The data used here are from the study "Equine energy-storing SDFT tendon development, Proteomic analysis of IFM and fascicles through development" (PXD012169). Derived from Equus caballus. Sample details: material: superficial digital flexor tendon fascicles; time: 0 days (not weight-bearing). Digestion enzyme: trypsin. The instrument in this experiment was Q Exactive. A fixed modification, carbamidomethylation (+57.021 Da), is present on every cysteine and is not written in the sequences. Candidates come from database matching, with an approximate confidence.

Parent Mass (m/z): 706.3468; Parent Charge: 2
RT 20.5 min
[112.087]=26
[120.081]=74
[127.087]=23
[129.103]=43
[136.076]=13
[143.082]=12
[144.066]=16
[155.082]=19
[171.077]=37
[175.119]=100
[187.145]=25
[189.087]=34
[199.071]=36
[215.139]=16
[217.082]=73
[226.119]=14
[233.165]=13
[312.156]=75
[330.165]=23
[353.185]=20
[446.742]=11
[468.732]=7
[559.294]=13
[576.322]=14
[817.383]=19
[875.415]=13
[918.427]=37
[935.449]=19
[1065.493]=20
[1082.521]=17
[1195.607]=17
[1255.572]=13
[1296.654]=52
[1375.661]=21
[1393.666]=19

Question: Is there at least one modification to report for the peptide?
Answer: No modifications to list.

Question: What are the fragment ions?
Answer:
175.119,y1
576.322,y5
353.185,y6++
935.449,y8
1082.521,y9
1195.607,y10
1296.654,y11
217.082,b2
330.165,b3
559.294,y5-NH3
817.383,y7-NH3
918.427,y8-NH3
1065.493,y9-NH3
199.071,b2-H2O
312.156,b3-H2O
189.087,a2
187.145,int TL-CO
215.139,int TL
112.087,immonium R-NH3
120.081,immonium F

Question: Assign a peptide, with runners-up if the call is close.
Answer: DTLFTEESGTRR (almost certain)

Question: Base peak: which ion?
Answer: You are looking at y1 at m/z 175.119, which corresponds to the last residue (R), charge 1+.